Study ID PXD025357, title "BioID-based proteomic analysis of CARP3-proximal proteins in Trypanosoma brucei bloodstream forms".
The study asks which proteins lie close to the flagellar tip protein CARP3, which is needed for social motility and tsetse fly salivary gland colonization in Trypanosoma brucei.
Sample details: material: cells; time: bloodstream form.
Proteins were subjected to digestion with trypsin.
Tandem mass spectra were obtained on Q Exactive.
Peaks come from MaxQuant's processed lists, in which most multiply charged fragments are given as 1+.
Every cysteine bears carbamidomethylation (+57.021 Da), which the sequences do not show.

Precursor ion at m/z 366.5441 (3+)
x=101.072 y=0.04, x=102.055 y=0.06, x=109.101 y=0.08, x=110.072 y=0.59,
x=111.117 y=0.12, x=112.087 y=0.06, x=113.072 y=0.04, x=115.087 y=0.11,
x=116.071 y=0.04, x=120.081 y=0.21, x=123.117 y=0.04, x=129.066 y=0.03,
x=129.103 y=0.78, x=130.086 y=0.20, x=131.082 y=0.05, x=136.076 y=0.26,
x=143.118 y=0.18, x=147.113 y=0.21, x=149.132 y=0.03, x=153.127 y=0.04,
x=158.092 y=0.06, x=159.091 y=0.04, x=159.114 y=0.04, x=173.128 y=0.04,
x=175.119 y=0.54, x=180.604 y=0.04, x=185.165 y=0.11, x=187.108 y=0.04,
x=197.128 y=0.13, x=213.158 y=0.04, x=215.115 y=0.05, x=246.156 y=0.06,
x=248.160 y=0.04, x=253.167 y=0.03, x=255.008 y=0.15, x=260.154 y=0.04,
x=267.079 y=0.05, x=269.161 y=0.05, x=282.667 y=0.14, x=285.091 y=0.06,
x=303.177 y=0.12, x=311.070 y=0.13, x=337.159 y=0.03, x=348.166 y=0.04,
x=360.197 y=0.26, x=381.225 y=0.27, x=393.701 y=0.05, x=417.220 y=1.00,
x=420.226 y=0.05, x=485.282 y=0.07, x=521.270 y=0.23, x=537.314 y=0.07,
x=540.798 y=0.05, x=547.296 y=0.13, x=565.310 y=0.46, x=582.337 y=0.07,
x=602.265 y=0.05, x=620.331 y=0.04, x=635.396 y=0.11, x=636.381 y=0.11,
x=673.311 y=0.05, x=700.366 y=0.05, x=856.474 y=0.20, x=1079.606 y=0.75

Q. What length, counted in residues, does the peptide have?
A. Length: 11 residues.

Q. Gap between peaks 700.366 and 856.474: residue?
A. The separation is 156.108, consistent with arginine (R) at residue mass 156.101.

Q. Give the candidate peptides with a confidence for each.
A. QIRPSVGGGAR (0.99)

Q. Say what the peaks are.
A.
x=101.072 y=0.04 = a1, x=102.055 y=0.06 = ?, x=109.101 y=0.08 = ?, x=110.072 y=0.59 = ?,
x=111.117 y=0.12 = ?, x=112.087 y=0.06 = imm(R-NH3), x=113.072 y=0.04 = ?, x=115.087 y=0.11 = ?,
x=116.071 y=0.04 = ?, x=120.081 y=0.21 = ?, x=123.117 y=0.04 = ?, x=129.066 y=0.03 = ?,
x=129.103 y=0.78 = ?, x=130.086 y=0.20 = ?, x=131.082 y=0.05 = ?, x=136.076 y=0.26 = ?,
x=143.118 y=0.18 = ?, x=147.113 y=0.21 = ?, x=149.132 y=0.03 = ?, x=153.127 y=0.04 = ?,
x=158.092 y=0.06 = y1-NH3, x=159.091 y=0.04 = ?, x=159.114 y=0.04 = ?, x=173.128 y=0.04 = ?,
x=175.119 y=0.54 = y1, x=180.604 y=0.04 = y4 2+, x=185.165 y=0.11 = ?, x=187.108 y=0.04 = ?,
x=197.128 y=0.13 = ?, x=213.158 y=0.04 = ?, x=215.115 y=0.05 = ?, x=246.156 y=0.06 = y2,
x=248.160 y=0.04 = b4 2+, x=253.167 y=0.03 = ?, x=255.008 y=0.15 = ?, x=260.154 y=0.04 = ?,
x=267.079 y=0.05 = ?, x=269.161 y=0.05 = ?, x=282.667 y=0.14 = b5-H2O 2+, x=285.091 y=0.06 = ?,
x=303.177 y=0.12 = y3, x=311.070 y=0.13 = ?, x=337.159 y=0.03 = ?, x=348.166 y=0.04 = ?,
x=360.197 y=0.26 = y4, x=381.225 y=0.27 = b3-NH3, x=393.701 y=0.05 = ?, x=417.220 y=1.00 = y5,
x=420.226 y=0.05 = y9-NH3 2+, x=485.282 y=0.07 = y10 2+, x=521.270 y=0.23 = ?, x=537.314 y=0.07 = ?,
x=540.798 y=0.05 = ?, x=547.296 y=0.13 = ?, x=565.310 y=0.46 = b5-NH3, x=582.337 y=0.07 = b5,
x=602.265 y=0.05 = ?, x=620.331 y=0.04 = ?, x=635.396 y=0.11 = ?, x=636.381 y=0.11 = ?,
x=673.311 y=0.05 = ?, x=700.366 y=0.05 = y8, x=856.474 y=0.20 = y9, x=1079.606 y=0.75 = ?

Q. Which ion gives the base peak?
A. The m/z 417.220 peak is y5, meaning the last 5 residues (GGGAR), charge 1+.